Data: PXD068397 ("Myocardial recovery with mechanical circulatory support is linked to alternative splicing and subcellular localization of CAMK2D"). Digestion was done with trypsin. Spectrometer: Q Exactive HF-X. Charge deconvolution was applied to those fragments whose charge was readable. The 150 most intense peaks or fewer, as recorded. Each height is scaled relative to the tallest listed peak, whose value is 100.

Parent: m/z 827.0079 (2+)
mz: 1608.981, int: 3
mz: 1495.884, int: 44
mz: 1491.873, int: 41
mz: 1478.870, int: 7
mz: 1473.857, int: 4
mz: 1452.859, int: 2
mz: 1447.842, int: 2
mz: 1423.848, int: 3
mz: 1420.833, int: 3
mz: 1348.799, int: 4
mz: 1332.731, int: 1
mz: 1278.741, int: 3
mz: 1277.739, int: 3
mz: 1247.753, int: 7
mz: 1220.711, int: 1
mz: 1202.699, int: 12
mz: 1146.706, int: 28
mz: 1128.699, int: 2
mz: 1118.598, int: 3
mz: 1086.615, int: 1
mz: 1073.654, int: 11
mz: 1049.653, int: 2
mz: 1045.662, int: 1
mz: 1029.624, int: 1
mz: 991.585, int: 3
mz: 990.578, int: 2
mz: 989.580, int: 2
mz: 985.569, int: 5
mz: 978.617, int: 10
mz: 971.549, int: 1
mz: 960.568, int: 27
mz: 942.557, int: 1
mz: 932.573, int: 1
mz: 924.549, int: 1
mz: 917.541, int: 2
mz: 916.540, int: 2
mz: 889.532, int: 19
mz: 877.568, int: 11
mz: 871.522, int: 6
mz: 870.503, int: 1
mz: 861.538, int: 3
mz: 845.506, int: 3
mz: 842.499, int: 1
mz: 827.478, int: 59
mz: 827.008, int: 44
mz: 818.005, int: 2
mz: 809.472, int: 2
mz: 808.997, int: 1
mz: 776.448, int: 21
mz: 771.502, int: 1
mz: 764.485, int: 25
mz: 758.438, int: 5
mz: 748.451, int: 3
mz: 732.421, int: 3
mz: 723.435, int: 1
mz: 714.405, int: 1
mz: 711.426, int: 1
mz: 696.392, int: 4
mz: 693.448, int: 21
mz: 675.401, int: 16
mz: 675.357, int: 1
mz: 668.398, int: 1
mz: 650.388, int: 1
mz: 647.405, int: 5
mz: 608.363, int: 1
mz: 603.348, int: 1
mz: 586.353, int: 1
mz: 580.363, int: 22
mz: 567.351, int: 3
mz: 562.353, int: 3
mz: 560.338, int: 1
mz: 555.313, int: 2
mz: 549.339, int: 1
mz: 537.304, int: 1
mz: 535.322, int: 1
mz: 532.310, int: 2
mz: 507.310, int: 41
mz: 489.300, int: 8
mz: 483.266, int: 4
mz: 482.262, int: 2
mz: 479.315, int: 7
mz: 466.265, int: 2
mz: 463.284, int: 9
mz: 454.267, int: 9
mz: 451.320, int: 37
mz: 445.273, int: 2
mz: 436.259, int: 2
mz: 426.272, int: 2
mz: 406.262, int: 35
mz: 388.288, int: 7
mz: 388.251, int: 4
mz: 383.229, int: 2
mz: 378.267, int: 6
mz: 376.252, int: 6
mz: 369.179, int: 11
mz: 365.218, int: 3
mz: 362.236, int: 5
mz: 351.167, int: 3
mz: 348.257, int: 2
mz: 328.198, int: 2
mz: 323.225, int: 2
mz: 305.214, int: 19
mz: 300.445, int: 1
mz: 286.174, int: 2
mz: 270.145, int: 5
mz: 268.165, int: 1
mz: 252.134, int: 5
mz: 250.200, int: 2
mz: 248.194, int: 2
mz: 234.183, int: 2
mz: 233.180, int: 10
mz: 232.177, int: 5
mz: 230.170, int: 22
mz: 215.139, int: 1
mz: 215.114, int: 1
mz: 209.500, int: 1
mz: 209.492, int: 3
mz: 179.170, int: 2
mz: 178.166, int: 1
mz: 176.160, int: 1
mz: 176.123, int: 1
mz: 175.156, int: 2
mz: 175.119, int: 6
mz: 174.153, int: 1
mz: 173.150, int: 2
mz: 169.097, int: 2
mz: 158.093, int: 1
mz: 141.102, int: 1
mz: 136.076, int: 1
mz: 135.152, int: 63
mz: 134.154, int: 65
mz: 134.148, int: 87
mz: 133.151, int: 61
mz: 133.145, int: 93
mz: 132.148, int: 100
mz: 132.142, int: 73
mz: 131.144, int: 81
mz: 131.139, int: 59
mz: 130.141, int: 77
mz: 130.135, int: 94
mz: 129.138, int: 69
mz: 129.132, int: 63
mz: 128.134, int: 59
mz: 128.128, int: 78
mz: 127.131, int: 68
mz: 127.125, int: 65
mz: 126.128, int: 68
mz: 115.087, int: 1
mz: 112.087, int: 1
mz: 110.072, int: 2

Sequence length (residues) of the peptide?
Number of residues: 10.

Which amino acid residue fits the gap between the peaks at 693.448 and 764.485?
The spacing comes out at 71.037. That corresponds to alanine (A), residue mass 71.037.

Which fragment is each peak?
451.320 = y1, 580.363 = y2, 693.448 = y3, 764.485 = y4, 877.568 = y5, 978.617 = y6, 1049.653 = y7, 1146.706 = y8, 1247.753 = y9, 406.262 = b1, 507.310 = b2, 675.401 = b4, 776.448 = b5, 889.532 = b6, 960.568 = b7, 1073.654 = b8, 1202.699 = b9, 562.353 = y2-H2O, 1128.699 = y8-H2O, 489.300 = b2-H2O, 586.353 = b3-H2O, 758.438 = b5-H2O, 871.522 = b6-H2O, 942.557 = b7-H2O, 378.267 = a1, 479.315 = a2, 647.405 = a4, 748.451 = a5, 861.538 = a6, 932.573 = a7, 1045.662 = a8, 818.005 = prec-H2O²⁺, 827.008 = prec²⁺, 141.102 = PA-CO internal, 169.097 = PA internal, 215.139 = TL internal, 252.134 = TPA-H2O internal, 268.165 = ATL-H2O internal, 270.145 = TPA internal, 286.174 = ATL internal, 383.229 = PATL internal, 454.267 = PATLA internal, 567.351 = PATLAL internal, 305.214 = cleaved tag, 126.128 = tag reporter, 127.125 = tag reporter, 127.131 = tag reporter, 128.128 = tag reporter, 128.134 = tag reporter, 129.132 = tag reporter, 129.138 = tag reporter, 130.135 = tag reporter, 130.141 = tag reporter, 131.139 = tag reporter, 131.144 = tag reporter, 132.142 = tag reporter, 132.148 = tag reporter, 133.145 = tag reporter, 133.151 = tag reporter, 134.148 = tag reporter, 134.154 = tag reporter, 135.152 = tag reporter

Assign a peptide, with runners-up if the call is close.
[+304.2071]-TTPATLALEK[+304.2071]
Match probability: 0.99

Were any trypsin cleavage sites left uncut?
Zero.

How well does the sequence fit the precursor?
m/z calculated: 827.0076. Resulting error: +0.4 ppm.

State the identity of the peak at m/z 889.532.
m/z: 889.532 | Ion: b6 | Description: the first 6 residues (TTPATL), charge 1+